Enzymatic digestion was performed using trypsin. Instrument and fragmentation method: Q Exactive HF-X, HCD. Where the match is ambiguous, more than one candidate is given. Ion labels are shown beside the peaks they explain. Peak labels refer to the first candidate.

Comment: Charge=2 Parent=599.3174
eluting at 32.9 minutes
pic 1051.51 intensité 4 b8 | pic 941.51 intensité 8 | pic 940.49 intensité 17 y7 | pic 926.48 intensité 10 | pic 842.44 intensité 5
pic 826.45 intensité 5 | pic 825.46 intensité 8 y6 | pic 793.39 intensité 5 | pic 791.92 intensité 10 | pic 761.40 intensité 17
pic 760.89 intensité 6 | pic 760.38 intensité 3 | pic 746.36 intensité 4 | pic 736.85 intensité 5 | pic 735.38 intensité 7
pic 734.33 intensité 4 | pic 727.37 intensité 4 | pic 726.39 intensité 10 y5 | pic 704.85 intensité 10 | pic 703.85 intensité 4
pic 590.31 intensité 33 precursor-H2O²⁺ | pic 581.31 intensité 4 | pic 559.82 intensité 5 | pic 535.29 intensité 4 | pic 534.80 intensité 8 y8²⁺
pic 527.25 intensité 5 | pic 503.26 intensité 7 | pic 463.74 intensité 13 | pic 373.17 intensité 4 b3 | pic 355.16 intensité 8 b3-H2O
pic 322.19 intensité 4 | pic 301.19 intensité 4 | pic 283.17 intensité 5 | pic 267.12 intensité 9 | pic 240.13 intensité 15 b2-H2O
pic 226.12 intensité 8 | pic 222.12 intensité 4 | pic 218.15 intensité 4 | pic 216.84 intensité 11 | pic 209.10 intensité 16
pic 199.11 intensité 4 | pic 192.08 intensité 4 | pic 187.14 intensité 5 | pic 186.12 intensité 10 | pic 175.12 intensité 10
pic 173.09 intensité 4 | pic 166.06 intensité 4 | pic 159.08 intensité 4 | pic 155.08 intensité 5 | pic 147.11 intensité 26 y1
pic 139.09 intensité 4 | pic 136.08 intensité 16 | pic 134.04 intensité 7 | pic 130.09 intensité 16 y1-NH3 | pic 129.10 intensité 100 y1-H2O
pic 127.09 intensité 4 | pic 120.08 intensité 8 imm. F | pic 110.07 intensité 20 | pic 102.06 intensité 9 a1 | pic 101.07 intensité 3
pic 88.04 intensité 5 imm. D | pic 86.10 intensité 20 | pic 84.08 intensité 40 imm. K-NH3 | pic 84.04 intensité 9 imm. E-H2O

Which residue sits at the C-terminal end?
It is lysine (K).

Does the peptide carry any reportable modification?
No, nothing to report.

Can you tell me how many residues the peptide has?
9 amino acid residues.

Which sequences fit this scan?
EKDVERFFK [99%]

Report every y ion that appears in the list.
y1, y5, y6, y7 and y8.